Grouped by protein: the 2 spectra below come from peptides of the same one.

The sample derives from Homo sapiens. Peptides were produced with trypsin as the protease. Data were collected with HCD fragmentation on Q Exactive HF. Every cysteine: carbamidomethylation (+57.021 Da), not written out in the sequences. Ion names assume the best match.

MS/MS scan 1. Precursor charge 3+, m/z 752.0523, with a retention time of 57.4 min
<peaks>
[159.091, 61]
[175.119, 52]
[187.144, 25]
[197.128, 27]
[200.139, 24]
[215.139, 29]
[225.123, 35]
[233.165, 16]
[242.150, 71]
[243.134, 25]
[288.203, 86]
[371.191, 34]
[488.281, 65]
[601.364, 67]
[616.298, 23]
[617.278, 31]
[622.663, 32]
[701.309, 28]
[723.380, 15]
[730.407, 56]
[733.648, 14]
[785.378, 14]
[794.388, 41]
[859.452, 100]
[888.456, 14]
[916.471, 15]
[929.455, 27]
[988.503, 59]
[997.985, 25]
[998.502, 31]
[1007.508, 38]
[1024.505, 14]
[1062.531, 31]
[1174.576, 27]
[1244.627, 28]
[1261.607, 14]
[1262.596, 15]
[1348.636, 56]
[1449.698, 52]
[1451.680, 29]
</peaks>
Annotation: 159.091 = immonium W, 175.119 = y1, 215.139 = internal EL-CO, 225.123 = b2-NH3, 242.150 = b2, 243.134 = internal EL, 288.203 = y2, 371.191 = b3, 488.281 = y4, 601.364 = y5, 730.407 = y6, 859.452 = y7, 988.503 = y8, 997.985 = y17-H2O^2, 998.502 = y17-NH3^2, 1062.531 = y18-NH3^2, 1174.576 = y9, 1261.607 = y10, 1348.636 = y11, 1449.698 = y12
Proposed peptide: LQELLAHTSSWEEELAELR
Certainty: very high, 99%

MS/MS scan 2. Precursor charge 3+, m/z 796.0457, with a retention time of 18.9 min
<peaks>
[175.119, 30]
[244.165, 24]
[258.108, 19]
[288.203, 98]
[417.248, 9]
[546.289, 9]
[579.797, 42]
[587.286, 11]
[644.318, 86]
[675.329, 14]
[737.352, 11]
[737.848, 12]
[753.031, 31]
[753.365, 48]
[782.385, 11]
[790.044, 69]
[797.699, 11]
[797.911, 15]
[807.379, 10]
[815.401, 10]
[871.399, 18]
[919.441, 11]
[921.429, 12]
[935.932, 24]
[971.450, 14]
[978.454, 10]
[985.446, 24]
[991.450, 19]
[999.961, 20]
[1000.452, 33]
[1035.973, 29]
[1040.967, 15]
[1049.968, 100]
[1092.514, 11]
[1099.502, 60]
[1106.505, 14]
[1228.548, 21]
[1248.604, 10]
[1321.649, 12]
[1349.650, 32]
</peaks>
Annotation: 175.119 = y1, 258.108 = b3, 288.203 = y2, 417.248 = y3, 546.289 = y4, 579.797 = y9^2, 644.318 = y10^2, 675.329 = y5, 737.352 = y12^2, 737.848 = y12^2 13C, 753.031 = y19^3, 753.365 = y19^3 13C, 790.044 = precursor-H2O^3, 815.401 = y13^2, 935.932 = y15-NH3^2, 985.446 = b17^2, 999.961 = y16-NH3^2, 1040.967 = b18-H2O^2, 1049.968 = b18^2, 1099.502 = b10, 1106.505 = b19^2, 1228.548 = b11
Proposed peptide: EGALQEERADEAQQREEELR
Certainty: very high, 99%

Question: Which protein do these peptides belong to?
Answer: FYVE and coiled-coil domain-containing protein 1 (FYCO1, Q9BQS8).

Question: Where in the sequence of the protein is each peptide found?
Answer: LQELLAHTSSWEEELAELR (473-491), EGALQEERADEAQQREEELR (852-871).

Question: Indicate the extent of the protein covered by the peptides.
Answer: The peptides include 39 of the 1478 residues of the protein (3%).